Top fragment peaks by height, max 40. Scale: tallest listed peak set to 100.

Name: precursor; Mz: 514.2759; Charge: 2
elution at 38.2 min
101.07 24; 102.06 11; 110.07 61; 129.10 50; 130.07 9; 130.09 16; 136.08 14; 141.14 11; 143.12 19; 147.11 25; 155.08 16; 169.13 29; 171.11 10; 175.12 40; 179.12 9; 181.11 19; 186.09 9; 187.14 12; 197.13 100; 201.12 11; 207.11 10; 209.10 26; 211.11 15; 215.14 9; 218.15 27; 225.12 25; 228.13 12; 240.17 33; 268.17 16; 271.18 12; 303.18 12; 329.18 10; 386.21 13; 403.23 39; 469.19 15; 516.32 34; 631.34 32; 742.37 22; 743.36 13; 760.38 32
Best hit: AT(-18.01)LEDLGQAK, 85% / something unlisted, 15%
Modifications: dehydration on T2
Calculated mass: 1026.5346 Da
Error: +2.6 ppm
Intensity explained: 47%
Residues whose order the peaks leave open: A1-T2, G7-Q8
Fragment annotation: 101.07 (Q immonium), 102.06 (E immonium), 129.10 (y1-H2O+), 130.09 (y1-NH3+), 147.11 (y1+), 155.08 (b2+), 201.12 (y2-NH3+), 218.15 (y2+), 240.17 (a3+), 268.17 (b3+), 329.18 (y3-NH3+), 386.21 (y4-NH3+), 403.23 (y4+), 516.32 (y5+), 631.34 (y6+), 742.37 (y7-H2O+), 743.36 (y7-NH3+), 760.38 (y7+)

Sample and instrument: Protease for the digest: trypsin. The instrument was Q Exactive HF, and the fragmentation method was HCD.